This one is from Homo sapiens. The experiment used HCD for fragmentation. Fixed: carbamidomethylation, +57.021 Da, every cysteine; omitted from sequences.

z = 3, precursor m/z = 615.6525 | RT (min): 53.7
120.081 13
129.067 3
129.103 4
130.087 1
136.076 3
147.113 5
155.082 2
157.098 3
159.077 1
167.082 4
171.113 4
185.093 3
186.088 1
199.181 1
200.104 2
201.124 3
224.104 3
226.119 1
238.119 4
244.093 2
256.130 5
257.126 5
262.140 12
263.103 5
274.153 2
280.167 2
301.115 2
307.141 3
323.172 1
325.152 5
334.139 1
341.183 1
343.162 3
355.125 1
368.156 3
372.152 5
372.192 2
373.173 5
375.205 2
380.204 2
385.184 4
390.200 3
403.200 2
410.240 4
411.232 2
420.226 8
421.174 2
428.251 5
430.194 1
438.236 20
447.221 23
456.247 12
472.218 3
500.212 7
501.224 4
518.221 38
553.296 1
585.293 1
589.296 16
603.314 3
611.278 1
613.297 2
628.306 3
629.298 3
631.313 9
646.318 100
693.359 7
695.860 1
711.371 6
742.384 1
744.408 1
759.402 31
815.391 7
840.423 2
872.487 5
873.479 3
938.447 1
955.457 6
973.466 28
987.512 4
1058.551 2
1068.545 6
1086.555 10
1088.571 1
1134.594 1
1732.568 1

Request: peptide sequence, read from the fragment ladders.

Precursor at m/z 615.6525 and 3+, hence neutral mass 1843.936 Da.

y series, C-terminal end first, starting from the mass of water plus a proton (19.018):
y1 147.113: +128.095 = K
y2 262.140: +115.027 = D
y3 390.200: +128.060 = Q
y4 447.221: +57.021 = G
y6 589.296: +142.075 = a mass that would fit A + A
y7 646.318: +57.022 = G
y8 759.402: +113.084 = L/I
y9 872.487: +113.085 = L/I
y10 987.512: +115.025 = D
Subtracting the last y ion from MH+: 857.43 = a gap of unknown composition

b series, read from the N-terminus, starting from a proton (1.007):
b2 159.077: +158.070 = perhaps A + S, or G + T (order unknown)
b3 256.130: +97.053 = P
b4 343.162: +87.032 = S
b5 456.247: +113.085 = L/I
b6 553.296: +97.049 = P
b8 711.371: +158.075 = perhaps A + S, or G + T (order unknown)
b10 973.466: +262.095 = perhaps D + F, or M + M (order unknown)
b11 1086.555: +113.089 = L/I

The complement of y 987.512 lies 147.07 from b 711.371: F

Putting the steps together: [158.070]PSLP[158.075]FDLLG[142.075]GQDK. This is not a full sequence. Each L may be isoleucine.

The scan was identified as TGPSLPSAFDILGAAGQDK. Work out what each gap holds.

158.070 = TG (calculated 158.069)
158.075 = SA (calculated 158.069)
142.075 = AA (calculated 142.074)
Peptide mass: 1843.932 Da (calculated).

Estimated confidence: confident, 99%
Peak assignments: 147.11 [y(1)] | 262.14 [y(2)] | 390.20 [y(3)] | 447.22 [y(4)] | 589.30 [y(6)] | 646.32 [y(7)] | 759.40 [y(8)] | 380.20 [y(8)(2+)] | 872.49 [y(9)] | 987.51 [y(10)] | 603.31 [y(12)(2+)] | 159.08 [b(2)] | 256.13 [b(3)] | 343.16 [b(4)] | 456.25 [b(5)] | 553.30 [b(6)] | 711.37 [b(8)] | 973.47 [b(10)] | 1086.56 [b(11)] | 129.10 [y(1)-H2O] | 130.09 [y(1)-NH3] | 372.19 [y(3)-H2O] | 373.17 [y(3)-NH3] | 430.19 [y(4)-NH3] | 628.31 [y(7)-H2O] | 238.12 [b(3)-H2O] | 325.15 [b(4)-H2O] | 438.24 [b(5)-H2O] | 693.36 [b(8)-H2O] | 840.42 [b(9)-H2O] | 955.46 [b(10)-H2O] | 1068.55 [b(11)-H2O] | 428.25 [a(5)] | 1058.55 [a(11)] | 129.07 [int. GA] | 155.08 [int. GP] | 157.10 [int. PS-CO] | 167.08 [int. PS-H2O] | 171.11 [int. LG] | 185.09 [int. PS] | 186.09 [int. GQ] | 200.10 [int. GAA] | 201.12 [int. SL] | 244.09 [int. QD] | 257.13 [int. AGQ] | 263.10 [int. FD] | 301.12 [int. GQD] | 334.14 [int. AFD] | 372.15 [int. AGQD] | 403.20 [int. PSAF] | 421.17 [int. SAFD] | 631.31 [int. PSAFDI] | 120.08 [imm F]